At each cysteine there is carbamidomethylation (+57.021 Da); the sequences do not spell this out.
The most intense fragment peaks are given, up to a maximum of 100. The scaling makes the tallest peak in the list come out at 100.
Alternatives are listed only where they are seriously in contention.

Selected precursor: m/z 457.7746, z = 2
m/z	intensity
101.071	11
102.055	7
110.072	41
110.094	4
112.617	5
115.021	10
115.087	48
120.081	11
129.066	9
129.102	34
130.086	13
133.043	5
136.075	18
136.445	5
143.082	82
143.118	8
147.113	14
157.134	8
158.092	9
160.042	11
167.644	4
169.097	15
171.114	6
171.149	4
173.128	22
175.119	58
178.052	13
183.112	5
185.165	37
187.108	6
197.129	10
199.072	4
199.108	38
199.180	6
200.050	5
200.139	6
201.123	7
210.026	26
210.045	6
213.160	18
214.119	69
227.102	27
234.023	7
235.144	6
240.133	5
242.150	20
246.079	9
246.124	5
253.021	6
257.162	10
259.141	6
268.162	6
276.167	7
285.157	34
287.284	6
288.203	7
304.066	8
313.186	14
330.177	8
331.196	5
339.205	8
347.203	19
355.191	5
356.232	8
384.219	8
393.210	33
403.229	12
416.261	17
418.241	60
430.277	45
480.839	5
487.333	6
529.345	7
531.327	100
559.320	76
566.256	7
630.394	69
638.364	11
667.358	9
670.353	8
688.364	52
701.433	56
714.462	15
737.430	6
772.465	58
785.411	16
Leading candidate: AAAAVLAATR
Est. probability: 99%
Theoretical neutral mass: 913.5345 Da
Explained intensity: 49%
Backbone bonds with an ion: 8 of 9
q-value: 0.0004
Observed mass: 913.535 Da
Order not shown by the fragments: none
Annotation: 115.09 a2 | 143.08 b2 | 143.12 int. AV-CO | 158.09 y1-NH3 | 171.11 int. AV | 175.12 y1 | 185.17 int. VL-CO | 213.16 int. VL | 214.12 b3 | 242.15 int. AAV | 257.16 y5-H2O^2 | 259.14 y2-NH3 | 276.17 y2 | 285.16 b4 | 313.19 int. AAAV | 330.18 y3-NH3 | 347.20 y3 | 418.24 y4 | 531.33 y5 | 630.39 y6 | 701.43 y7 | 772.47 y8

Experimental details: Proteolysis: trypsin. Acquired on Q Exactive with HCD.